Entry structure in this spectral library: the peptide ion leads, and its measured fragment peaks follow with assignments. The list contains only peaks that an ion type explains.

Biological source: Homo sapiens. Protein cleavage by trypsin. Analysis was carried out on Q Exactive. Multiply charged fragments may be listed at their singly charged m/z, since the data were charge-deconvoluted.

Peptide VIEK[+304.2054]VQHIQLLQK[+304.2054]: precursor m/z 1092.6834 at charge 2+
-----
peak 110.072 / 25 "Imm-H"
peak 305.212 / 47 "whole tag"
peak 451.319 / 100 "y1"
peak 562.355 / 16 "y2-NH3"
peak 579.377 / 32 "y2"
peak 692.462 / 40 "y3"
peak 774.508 / 26 "b4"
peak 805.545 / 24 "y4"
peak 873.574 / 38 "b5"
peak 922.088 / 16 "y10^2+"
peak 933.604 / 43 "y5"
peak 1001.639 / 40 "b6"
peak 1046.694 / 29 "y6"
peak 1138.698 / 31 "b7"
peak 1183.752 / 39 "y7"
peak 1251.794 / 23 "b8"
peak 1311.796 / 26 "y8"
peak 1379.835 / 22 "b9"
peak 1492.917 / 24 "b10"
peak 1605.994 / 18 "b11"
peak 1734.036 / 35 "b12"
-----
Estimated probability: 99%

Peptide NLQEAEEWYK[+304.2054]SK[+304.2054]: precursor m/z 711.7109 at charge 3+
-----
peak 101.072 / 34 "Imm-Q"
peak 102.056 / 13 "Imm-E"
peak 136.076 / 24 "Imm-Y"
peak 159.092 / 22 "Imm-W"
peak 200.140 / 100 "a2"
peak 228.135 / 27 "b2"
peak 305.210 / 58 "whole tag"
peak 356.193 / 27 "b3"
peak 451.316 / 50 "y1"
peak 538.347 / 50 "y2"
peak 970.643 / 46 "y3"
peak 1133.707 / 55 "y4"
peak 1319.790 / 58 "y5"
peak 1448.827 / 40 "y6"
peak 1577.879 / 41 "y7"
peak 1648.912 / 76 "y8"
peak 1759.937 / 17 "y9-H2O"
peak 1777.946 / 62 "y9"
peak 1887.988 / 41 "y10-H2O"
peak 1906.012 / 29 "y10"
-----
Estimated probability: 99%

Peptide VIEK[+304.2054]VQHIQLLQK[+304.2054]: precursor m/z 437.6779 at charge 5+
-----
peak 101.072 / 35 "Imm-Q"
peak 110.072 / 54 "Imm-H"
peak 185.166 / 78 "a2"
peak 213.161 / 23 "b2"
peak 305.213 / 39 "whole tag"
peak 379.210 / 15 "internal-QHI"
peak 451.320 / 86 "y1"
peak 561.367 / 18 "y2-H2O"
peak 562.353 / 100 "y2-NH3"
peak 579.379 / 27 "y2"
peak 661.424 / 10 "internal-EK[+304.2054]V"
peak 789.479 / 14 "internal-EK[+304.2054]VQ"
peak 797.496 / 17 "internal-K[+304.2054]VQH"
peak 1138.691 / 45 "b7"
peak 1251.774 / 44 "b8"
peak 1379.835 / 59 "b9"
peak 1393.848 / 26 "y9-NH3"
peak 1492.916 / 15 "b10"
-----
Estimated probability: 98%